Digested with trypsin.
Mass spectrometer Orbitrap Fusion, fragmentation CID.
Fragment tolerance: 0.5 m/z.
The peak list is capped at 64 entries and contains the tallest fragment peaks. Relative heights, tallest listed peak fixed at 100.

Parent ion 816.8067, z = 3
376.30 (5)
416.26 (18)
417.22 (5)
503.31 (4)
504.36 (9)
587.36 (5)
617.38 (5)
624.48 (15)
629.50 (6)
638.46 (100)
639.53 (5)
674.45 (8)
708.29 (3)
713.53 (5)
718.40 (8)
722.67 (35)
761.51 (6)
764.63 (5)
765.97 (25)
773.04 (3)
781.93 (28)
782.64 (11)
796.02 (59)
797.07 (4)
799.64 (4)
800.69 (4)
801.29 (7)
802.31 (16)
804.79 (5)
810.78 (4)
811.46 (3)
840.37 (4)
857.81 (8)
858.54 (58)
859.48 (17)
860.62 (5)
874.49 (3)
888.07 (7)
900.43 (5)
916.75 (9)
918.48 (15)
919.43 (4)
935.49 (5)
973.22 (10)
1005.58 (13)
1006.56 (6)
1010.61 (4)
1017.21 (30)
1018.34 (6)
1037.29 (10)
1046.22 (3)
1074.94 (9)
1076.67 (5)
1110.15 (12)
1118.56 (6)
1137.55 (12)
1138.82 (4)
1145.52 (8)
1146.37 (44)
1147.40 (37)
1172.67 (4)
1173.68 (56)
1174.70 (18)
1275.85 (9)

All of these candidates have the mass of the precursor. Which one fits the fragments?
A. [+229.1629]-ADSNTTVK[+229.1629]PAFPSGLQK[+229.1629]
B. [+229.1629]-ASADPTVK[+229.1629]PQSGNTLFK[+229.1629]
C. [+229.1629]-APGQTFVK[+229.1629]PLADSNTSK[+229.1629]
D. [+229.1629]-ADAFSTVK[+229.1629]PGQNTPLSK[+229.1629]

Answer A: [+229.1629]-ADSNTTVK[+229.1629]PAFPSGLQK[+229.1629]. Matched fragment ions of the b and y series: 25 for A, 4 for B, 3 for C and 8 for D.

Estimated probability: 0.99
What each peak is: 376.30 y1; 504.36 y2; 674.45 y4; 761.51 y5; 858.54 y6; 1005.58 y7; 1076.67 y8; 1173.68 y9; 587.36 y9^2; 765.97 y10^2; 1017.21 y15^2; 1074.94 y16^2; 416.26 b2; 503.31 b3; 718.40 b5; 918.48 b7; 1275.85 b8; 638.46 b8^2; 722.67 b10^2; 796.02 b11^2; 888.07 b13^2; 973.22 b15^2; 1037.29 b16^2; 802.31 b6-NH3; 900.43 b7-H2O; 916.75 y13^2 or b14^2; 417.22 b2 isotope; 859.48 y6 isotope; 919.43 b7 isotope; 1006.56 y7 isotope; 1174.70 y9 isotope